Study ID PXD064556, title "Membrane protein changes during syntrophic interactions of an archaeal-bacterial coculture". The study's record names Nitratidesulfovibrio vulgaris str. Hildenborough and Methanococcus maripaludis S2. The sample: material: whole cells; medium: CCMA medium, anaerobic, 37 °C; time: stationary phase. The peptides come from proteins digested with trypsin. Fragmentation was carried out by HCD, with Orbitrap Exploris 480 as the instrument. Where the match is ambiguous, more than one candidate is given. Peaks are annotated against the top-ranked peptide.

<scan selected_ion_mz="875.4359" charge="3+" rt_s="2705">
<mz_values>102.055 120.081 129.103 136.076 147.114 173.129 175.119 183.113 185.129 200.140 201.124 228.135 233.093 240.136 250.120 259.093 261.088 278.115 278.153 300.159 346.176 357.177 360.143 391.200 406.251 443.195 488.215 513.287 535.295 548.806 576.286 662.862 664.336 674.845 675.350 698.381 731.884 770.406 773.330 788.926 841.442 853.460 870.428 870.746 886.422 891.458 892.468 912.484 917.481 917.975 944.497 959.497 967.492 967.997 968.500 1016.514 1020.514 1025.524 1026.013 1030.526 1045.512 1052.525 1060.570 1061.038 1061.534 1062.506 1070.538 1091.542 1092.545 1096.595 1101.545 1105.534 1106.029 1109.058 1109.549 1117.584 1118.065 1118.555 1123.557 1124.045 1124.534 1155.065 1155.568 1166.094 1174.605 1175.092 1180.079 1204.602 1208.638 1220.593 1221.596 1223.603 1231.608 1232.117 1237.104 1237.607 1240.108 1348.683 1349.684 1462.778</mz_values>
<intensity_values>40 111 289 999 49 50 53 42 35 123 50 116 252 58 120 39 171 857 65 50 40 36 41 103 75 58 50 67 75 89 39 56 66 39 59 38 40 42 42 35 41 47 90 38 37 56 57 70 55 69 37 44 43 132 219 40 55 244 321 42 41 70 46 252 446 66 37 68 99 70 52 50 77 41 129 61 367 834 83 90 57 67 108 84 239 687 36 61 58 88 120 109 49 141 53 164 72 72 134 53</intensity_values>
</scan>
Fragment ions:
m/z 147.11: y1
m/z 278.15: y2
m/z 406.25: y3
m/z 535.30: y4
m/z 664.34: y5
m/z 891.46: y7
m/z 1020.51: y8
m/z 1091.54: y9
m/z 1220.59: y10
m/z 1348.68: y11
m/z 674.85: y11++
m/z 967.49: y16++
m/z 278.12: b2
m/z 391.20: b3
m/z 576.29: b5
m/z 1045.51: b18++
m/z 129.10: y1-H2O
m/z 1016.51: y17-NH3++
m/z 1109.06: y19-NH3++
m/z 261.09: b2-NH3
m/z 488.22: b4-NH3
m/z 250.12: a2
m/z 357.18: ENI internal
m/z 360.14: TEE internal
m/z 102.06: imm(E)
m/z 136.08: imm(Y)
m/z 675.35: y11++ isotope
m/z 892.47: y7 isotope
m/z 1221.60: y10 isotope
Peptide: YNLNADTEELIKEAENIEEKMK
Chance of being right: 99%
Also possible: none
PTMs: none | Elemental formula: C112H182N28O42S | Theoretical neutral mass: 2623.2687 Da | Precursor mass error: +6.5 ppm | Intensity explained: 33% | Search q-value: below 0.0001 | Protein: Conserved hypothetical archaeal protein (MMP0914, Q6LYS4) | Protein positions: 193-214 | Measured neutral mass: 2623.286 Da